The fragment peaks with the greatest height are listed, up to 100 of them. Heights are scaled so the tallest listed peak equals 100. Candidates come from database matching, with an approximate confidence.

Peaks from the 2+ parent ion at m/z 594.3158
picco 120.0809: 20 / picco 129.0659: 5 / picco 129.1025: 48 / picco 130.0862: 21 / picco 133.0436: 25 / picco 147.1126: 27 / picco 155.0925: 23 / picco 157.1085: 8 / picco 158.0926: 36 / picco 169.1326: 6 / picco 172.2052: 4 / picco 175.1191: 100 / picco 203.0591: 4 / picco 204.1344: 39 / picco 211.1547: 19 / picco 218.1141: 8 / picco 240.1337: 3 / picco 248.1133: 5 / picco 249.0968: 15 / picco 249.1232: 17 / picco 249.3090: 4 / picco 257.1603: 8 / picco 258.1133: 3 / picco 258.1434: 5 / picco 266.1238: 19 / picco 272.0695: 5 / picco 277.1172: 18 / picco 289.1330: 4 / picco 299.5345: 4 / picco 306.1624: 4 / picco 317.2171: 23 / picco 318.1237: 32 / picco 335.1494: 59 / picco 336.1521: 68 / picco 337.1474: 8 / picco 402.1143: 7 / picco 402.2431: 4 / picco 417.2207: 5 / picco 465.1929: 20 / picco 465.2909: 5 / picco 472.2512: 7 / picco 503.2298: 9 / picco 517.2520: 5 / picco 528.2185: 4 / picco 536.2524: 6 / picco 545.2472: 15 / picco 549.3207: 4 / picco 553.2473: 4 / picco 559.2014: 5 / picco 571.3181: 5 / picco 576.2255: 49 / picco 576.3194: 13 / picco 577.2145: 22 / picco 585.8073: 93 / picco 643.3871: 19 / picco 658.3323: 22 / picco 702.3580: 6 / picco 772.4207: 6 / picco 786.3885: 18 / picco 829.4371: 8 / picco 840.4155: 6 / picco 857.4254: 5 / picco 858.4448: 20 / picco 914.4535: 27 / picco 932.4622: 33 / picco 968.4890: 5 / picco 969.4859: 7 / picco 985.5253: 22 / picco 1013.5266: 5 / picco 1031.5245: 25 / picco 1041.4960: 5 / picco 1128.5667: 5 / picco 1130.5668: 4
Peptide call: RVC(cam)EIQAGVR - 0.99
Elemental formula: C48H86N18O15S | Theoretical neutral mass: 1186.6241 Da | Explained intensity: 40% | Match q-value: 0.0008 | Protein's organism: Mus musculus | Observed mass: 1186.617 Da | Peptide ends: one end was not made by the enzyme | Order not fixed by the main ion series: none
Fragment assignments:
mz,ion
175.1191,y1
402.2431,y4
643.3871,y6
772.4207,y7
932.4622,y8
1031.5245,y9
545.2472,b4
658.3323,b5
786.3885,b6
857.4254,b7
914.4535,b8
1013.5266,b9
157.1085,y1-H2O
158.0926,y1-NH3
257.1603,y2-NH3
528.2185,b4-NH3
517.2520,a4
829.4371,a7
985.5253,a9
585.8073,precursor-NH3++
133.0436,immonium C(cam)

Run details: In terms of species, the sample is from Mus musculus. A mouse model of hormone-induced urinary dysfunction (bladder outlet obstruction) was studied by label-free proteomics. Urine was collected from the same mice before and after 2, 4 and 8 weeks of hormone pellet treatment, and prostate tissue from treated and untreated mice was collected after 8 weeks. Conditions of this sample: material: prostate; treatment: untreated; time: 8 weeks. The peptides result from digestion with trypsin. Fragmentation by HCD; spectra measured on Q Exactive.